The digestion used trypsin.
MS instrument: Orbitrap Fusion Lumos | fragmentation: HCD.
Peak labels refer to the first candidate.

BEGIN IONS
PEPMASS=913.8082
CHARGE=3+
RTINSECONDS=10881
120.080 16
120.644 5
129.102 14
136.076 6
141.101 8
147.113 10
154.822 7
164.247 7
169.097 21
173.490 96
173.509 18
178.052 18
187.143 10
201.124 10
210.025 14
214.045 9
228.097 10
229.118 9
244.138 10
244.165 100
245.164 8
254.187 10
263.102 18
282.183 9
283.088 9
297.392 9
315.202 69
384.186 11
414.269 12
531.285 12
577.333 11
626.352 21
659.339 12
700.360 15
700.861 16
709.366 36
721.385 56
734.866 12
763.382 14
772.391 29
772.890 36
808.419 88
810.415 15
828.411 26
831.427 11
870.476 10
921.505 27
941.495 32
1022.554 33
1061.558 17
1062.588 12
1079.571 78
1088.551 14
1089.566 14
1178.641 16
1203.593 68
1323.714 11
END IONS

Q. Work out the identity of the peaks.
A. 147.113 [y1 +K] | 244.165 [y2 +P] | 315.202 [y3 +A] | 414.269 [y4 +V] | 577.333 [y5 +Y] | 721.385 [y7 +GS] | 808.419 [y8 +S] | 921.505 [y9 +L] | 1022.554 [y10 +T] | 1079.571 [y11 +G] | 1178.641 [y12 +V] | 169.097 [b2 +AP] | 282.183 [b3 +I] | 626.352 [b7] | 828.411 [b9 +SD] | 941.495 [b10 +L] | 1088.551 [b11 +F] | 1203.593 [b12 +D] | 129.102 [y1-H2O] | 1061.558 [y11-H2O] | 531.285 [y11-H2O++] | 141.101 [a2] | 254.187 [a3] | 201.124 [internal IS] | 229.118 [internal DL] | 263.102 [internal FD] | 120.080 [immonium F] | 136.076 [immonium Y]

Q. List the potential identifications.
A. APISSGLSDLFDLTSGVGTLSGSYVAPK
Est. probability: 0.99